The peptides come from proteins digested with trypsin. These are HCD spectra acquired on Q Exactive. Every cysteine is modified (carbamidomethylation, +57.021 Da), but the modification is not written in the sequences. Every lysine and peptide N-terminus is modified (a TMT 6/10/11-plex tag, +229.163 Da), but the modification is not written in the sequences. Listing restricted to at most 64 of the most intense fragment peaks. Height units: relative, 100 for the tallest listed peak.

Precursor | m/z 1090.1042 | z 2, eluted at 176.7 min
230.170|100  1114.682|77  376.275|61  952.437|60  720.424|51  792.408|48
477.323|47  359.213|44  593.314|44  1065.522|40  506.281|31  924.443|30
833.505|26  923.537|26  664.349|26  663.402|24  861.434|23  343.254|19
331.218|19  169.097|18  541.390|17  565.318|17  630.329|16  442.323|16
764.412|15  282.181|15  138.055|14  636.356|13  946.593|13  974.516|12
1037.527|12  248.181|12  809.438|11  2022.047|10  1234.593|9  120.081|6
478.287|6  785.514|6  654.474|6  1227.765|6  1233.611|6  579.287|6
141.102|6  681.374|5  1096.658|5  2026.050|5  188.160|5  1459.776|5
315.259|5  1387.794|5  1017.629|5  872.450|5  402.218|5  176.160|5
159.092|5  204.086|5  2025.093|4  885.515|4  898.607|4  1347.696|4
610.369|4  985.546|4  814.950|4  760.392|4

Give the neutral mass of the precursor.
Taking the proton mass 1.00728 off the m/z and then multiplying by 2 gives 2178.194 Da.

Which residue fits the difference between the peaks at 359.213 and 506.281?
Here the gap is 147.068, a match for phenylalanine (F) with its residue mass of 147.068.

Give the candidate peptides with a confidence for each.
EFSAQCIPALLGWTK
ID confidence: 0.99
Lower-ranked matches: n/a

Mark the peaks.
376.28 -> y1, 477.32 -> y2, 663.40 -> y3, 720.42 -> y4, 833.51 -> y5, 946.59 -> y6, 1017.63 -> y7, 1114.68 -> y8, 1227.77 -> y9, 1387.79 -> y10, 359.21 -> b1, 506.28 -> b2, 593.31 -> b3, 664.35 -> b4, 792.41 -> b5, 952.44 -> b6, 1065.52 -> b7, 1233.61 -> b9, 1459.78 -> b11, 331.22 -> a1, 478.29 -> a2, 565.32 -> a3, 636.36 -> a4, 764.41 -> a5, 924.44 -> a6, 1037.53 -> a7, 141.10 -> PA-28 internal, 169.10 -> PA internal, 282.18 -> IPA internal, 120.08 -> immonium F, 159.09 -> immonium W, 230.17 -> intact tag

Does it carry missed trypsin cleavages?
The peptide contains none.

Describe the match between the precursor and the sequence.
theoretical_mz=1090.1029; error=+1.2 ppm.

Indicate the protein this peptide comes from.
E3 ubiquitin-protein ligase listerin (LTN1, O94822), residues 1141 to 1155.